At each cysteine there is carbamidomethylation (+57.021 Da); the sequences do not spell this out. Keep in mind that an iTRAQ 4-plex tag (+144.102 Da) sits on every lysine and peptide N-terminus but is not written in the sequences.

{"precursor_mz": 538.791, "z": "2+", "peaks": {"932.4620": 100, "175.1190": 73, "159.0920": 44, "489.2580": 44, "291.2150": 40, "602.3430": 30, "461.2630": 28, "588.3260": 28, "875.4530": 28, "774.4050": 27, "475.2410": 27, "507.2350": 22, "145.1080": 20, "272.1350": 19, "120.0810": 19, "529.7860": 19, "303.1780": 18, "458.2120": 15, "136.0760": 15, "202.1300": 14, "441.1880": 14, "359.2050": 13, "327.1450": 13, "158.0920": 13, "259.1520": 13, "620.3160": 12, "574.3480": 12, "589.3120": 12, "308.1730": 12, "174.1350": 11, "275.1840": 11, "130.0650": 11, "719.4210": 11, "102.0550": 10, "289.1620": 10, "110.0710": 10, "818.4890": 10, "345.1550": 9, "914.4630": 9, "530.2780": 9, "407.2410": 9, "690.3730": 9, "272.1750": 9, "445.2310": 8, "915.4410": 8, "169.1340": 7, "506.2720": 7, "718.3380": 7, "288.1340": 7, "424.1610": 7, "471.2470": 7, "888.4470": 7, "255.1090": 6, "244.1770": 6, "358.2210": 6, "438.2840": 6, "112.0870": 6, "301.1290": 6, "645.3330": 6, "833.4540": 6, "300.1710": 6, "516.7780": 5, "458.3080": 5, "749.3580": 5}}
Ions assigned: [(175.12, "y1"), (289.16, "y2"), (475.24, "y3"), (588.33, "y4"), (774.41, "y5"), (875.45, "y6"), (202.13, "b1"), (303.18, "b2"), (489.26, "b3"), (602.34, "b4"), (158.09, "y1-NH3"), (272.14, "y2-NH3"), (458.21, "y3-NH3"), (471.25, "b3-H2O"), (174.14, "a1"), (275.18, "a2"), (461.26, "a3"), (574.35, "a4"), (529.79, "parent-H2O++"), (530.28, "parent-NH3++"), (272.18, "internal WI-CO"), (288.13, "internal TW"), (300.17, "internal WI"), (301.13, "internal WN"), (112.09, "Imm-R-NH3"), (159.09, "Imm-W"), (145.11, "cleaved tag")]
Putative peptide: GTWIWNR
Est. probability: 99%
Modifications: only the fixed ones
Elemental formula: C48[13C]3H73N14[15N]O11
Monoisotopic mass: 1075.5685 Da
Matched intensity: 53%
Backbone bonds with an ion: 6 of 6
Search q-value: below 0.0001
Source protein: Flavin-containing monooxygenase (Gm4846, B2RWH8)
Protein positions: 218-224
Protein's organism: Mus musculus
Observed mass: 1075.567 Da
Order taken from the database: none

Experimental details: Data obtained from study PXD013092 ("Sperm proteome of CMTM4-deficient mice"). Taxon: Mus musculus. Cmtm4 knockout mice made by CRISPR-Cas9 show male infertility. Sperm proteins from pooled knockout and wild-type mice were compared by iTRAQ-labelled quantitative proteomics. The sample: material: sperm; itraq mix: Cmtm4 knockout and wild type. The protein sample was treated with trypsin for digestion. The spectra were recorded on Q Exactive.